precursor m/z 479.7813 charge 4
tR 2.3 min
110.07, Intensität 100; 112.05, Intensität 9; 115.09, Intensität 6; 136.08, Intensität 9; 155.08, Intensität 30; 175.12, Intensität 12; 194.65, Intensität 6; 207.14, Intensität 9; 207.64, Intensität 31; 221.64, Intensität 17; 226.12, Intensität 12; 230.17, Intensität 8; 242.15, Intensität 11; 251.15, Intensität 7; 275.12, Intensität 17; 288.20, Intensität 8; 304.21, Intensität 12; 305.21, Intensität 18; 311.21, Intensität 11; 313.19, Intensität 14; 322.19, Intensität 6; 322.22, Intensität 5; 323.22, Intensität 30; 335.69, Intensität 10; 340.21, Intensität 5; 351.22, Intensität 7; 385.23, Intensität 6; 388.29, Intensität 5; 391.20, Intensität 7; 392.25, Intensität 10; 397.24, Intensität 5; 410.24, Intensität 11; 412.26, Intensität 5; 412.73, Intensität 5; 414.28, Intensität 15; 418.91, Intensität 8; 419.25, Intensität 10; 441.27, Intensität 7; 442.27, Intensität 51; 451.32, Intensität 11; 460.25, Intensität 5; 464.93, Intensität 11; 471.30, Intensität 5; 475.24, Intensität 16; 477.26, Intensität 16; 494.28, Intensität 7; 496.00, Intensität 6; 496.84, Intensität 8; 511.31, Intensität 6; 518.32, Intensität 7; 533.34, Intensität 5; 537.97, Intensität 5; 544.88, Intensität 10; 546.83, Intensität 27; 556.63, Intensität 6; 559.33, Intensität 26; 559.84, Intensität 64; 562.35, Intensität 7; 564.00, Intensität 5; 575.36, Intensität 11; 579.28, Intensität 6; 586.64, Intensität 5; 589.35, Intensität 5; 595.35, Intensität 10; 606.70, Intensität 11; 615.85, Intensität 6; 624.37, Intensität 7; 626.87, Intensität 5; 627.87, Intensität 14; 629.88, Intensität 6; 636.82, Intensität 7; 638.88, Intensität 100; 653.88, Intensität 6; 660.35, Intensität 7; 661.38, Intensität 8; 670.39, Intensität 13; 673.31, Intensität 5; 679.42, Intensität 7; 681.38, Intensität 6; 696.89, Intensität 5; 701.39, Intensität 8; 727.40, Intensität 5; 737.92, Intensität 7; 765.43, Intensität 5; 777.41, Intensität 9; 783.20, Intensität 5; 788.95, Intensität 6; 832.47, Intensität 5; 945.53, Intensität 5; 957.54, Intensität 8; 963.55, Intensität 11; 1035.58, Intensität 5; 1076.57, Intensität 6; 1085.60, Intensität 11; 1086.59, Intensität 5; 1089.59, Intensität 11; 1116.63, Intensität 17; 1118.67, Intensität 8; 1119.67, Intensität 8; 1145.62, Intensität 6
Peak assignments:
immonium H 110.07
b1 442.27
y7++ 546.83
cleaved tag 305.21
b1++ 221.64
a1 414.28
b3 670.39
y1 451.32
b3++ 335.69
y8++ 595.35
y3 679.42
y11++ 737.92
y6++ 518.32
y10++ 681.38
y3++ 340.21
b5++ 412.73
y8+++ 397.24
b4 727.40
Sequence: (+304.21)-HLDGPGVTRPMK(+304.21)
Certainty: secure, 99%
PTMs: a TMTpro tag on the N-terminus and a TMTpro tag on K12
Elemental formula: C72[13C]14H144N20[15N]4O22S
Monoisotopic mass: 1915.0959 Da
Backbone bonds with an ion: 8 of 11
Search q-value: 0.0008
Protein match: Coagulation factor XIII A chain (F13A1, P00488)
Protein's organism: Homo sapiens
Specificity: one end was not made by the enzyme

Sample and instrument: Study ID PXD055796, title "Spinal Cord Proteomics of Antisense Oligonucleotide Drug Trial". Sample source (organism): Homo sapiens. Sample conditions: run type: fraction series; material: spinal cord tissue; extract: high-pH reversed-phase peptide fraction; fraction: 06. Proteolytic enzyme: trypsin. Instrument: Orbitrap Astral (fragmentation by HCD).